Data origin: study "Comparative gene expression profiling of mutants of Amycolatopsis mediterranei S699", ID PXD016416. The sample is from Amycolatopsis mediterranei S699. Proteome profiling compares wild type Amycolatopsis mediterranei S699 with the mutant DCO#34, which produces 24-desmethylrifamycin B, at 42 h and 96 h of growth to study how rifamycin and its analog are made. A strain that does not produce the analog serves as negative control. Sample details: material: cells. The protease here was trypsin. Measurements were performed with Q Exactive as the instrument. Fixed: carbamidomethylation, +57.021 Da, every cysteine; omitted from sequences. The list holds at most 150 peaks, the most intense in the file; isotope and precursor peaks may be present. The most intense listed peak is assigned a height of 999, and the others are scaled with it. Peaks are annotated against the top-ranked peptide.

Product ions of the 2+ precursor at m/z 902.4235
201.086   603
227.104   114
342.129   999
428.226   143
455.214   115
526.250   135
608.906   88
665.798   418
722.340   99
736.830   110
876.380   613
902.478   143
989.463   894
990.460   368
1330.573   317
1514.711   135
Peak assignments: 342.13 (PED internal), 989.46 (b9), 876.38 (b8), 201.09 (y2-H2O), 665.80 (b12²⁺), 990.46 (b9 M+1), 1330.57 (b12), 428.23 (b4), 1514.71 (b14), 526.25 (PEDLA internal), 455.21 (DLPE internal), 227.10 (PE internal), 722.34 (b13²⁺)
ID: GVRDGEFDLPEDLAAEA [90%]
Molecular formula: C77H118N20O30; Explained intensity: 94%; Cleavages seen: 6 of 16; Protein: DUF397 domain-containing protein (RAM_08575, A0A9R0NT87); Protein positions: 77-93; Taxon: Amycolatopsis mediterranei; Observed mass: 1802.832 Da; Order not fixed by the main ion series: G1-D4, G5-D8, P10-D12, A15-A17